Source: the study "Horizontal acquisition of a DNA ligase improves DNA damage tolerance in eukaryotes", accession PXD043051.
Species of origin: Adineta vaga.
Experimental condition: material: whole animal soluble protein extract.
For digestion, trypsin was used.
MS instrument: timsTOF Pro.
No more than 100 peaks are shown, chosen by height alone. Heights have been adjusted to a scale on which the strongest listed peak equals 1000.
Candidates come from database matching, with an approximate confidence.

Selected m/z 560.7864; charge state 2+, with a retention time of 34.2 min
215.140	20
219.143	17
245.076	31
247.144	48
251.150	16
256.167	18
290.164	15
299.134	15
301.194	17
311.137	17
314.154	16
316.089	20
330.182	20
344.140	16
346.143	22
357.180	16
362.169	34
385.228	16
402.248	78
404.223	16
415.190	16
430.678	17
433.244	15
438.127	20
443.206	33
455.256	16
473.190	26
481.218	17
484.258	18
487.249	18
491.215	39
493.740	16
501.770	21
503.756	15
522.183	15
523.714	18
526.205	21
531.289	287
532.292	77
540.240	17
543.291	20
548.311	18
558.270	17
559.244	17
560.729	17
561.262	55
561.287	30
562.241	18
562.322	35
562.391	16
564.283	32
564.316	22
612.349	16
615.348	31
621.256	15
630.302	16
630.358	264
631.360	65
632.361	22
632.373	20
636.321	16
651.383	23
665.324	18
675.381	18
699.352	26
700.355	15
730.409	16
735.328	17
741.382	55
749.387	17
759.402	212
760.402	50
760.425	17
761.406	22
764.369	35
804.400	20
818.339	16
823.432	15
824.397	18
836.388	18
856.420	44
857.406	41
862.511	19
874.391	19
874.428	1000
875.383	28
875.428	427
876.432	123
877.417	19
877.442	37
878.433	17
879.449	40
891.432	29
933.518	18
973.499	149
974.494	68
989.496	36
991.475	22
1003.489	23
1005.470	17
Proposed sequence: FVDEVEQVR 0.99
Formula: C49H77N13O17
Precursor mass error: +2.0 ppm
Backbone bonds with an ion: 6 of 8
Order not shown by the fragments: Q7-R9
Fragment matches: 245.076 int(DE) | 247.144 b2 | 357.180 int(VEQ) | 362.169 b3 | 402.248 y3 | 473.190 int(DEVE) | 487.249 y8^2 | 491.215 b4 | 531.289 y4 | 532.292 y4+i | 612.349 y5-H2O | 630.358 y5 | 631.360 y5+i | 632.361 y5+2i | 741.382 y6-H2O | 759.402 y6 | 760.402 y6+i | 761.406 y6+2i | 856.420 y7-H2O | 857.406 y7-NH3 | 874.428 y7 | 875.428 y7+i | 876.432 y7+2i | 877.442 y7+3i | 973.499 y8 | 974.494 y8+i